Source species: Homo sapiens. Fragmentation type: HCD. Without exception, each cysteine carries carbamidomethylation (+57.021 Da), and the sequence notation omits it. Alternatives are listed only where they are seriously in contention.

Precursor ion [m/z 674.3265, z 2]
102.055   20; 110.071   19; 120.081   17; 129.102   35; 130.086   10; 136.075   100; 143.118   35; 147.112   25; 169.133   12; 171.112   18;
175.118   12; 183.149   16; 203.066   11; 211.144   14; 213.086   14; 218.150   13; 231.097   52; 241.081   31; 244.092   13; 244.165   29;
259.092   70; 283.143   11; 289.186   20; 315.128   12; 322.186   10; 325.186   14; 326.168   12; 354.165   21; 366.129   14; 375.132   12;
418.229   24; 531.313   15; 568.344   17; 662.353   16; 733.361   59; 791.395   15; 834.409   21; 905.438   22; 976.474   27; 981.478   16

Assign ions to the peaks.
102.06 → a1
129.10 → y1-H2O
130.09 → y1-NH3
147.11 → y1
218.15 → y2
231.10 → a2
241.08 → b2-H2O
244.09 → int(NE)
259.09 → b2
289.19 → y3
315.13 → int(ANE)
354.17 → b3-H2O
375.13 → int(NEM)
418.23 → y4
531.31 → y5
662.35 → y6
791.40 → y7
905.44 → y8
976.47 → y9

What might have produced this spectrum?
* EEIANEMIEAAK (prob. 0.99)

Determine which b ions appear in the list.
b2.